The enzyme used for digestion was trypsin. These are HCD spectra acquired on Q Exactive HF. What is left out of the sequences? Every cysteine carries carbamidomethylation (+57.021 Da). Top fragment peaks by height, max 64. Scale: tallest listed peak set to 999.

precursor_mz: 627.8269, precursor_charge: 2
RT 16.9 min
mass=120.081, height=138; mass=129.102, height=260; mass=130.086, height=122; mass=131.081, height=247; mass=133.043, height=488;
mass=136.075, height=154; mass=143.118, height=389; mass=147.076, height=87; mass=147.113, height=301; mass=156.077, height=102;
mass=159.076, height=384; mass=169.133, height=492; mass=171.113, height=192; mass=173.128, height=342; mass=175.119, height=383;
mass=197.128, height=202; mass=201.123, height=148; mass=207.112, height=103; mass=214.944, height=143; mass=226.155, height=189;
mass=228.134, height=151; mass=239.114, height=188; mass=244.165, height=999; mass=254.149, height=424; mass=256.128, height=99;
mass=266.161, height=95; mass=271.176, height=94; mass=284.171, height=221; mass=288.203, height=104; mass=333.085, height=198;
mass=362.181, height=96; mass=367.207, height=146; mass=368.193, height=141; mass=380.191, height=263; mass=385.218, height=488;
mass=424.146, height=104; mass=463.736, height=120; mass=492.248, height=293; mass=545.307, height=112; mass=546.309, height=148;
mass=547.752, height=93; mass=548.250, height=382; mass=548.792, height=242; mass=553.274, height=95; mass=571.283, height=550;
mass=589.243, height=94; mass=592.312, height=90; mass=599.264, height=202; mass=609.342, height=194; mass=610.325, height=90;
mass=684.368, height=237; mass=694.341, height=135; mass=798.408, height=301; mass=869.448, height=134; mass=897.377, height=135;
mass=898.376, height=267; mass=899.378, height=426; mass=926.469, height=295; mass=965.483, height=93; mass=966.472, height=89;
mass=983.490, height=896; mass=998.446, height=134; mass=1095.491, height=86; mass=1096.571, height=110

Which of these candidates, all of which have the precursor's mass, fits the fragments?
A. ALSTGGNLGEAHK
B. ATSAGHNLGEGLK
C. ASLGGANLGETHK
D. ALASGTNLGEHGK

The answer is C. How many b and y ions match? 5 for A, 2 for B, 15 for C and 2 for D.

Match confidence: 99%
Annotated peaks: 129.102 = y1-H2O | 130.086 = y1-NH3 | 131.081 = a2 | 143.118 = internal LG-CO | 147.113 = y1 | 159.076 = b2 | 171.113 = internal LG | 173.128 = internal SL-CO | 201.123 = internal SL | 228.134 = internal NL | 239.114 = internal TH | 244.165 = a3 | 254.149 = b3-H2O | 266.161 = y2-H2O | 284.171 = y2 | 367.207 = y3-H2O | 368.193 = b5-H2O | 385.218 = y3 | 463.736 = y9^2+ | 492.248 = y10^2+ | 548.792 = y11^2+ | 553.274 = b7-H2O | 571.283 = b7 | 592.312 = y12^2+ | 684.368 = b8 | 798.408 = y7 | 869.448 = y8 | 926.469 = y9 | 965.483 = y10-H2O | 983.490 = y10 | 1096.571 = y11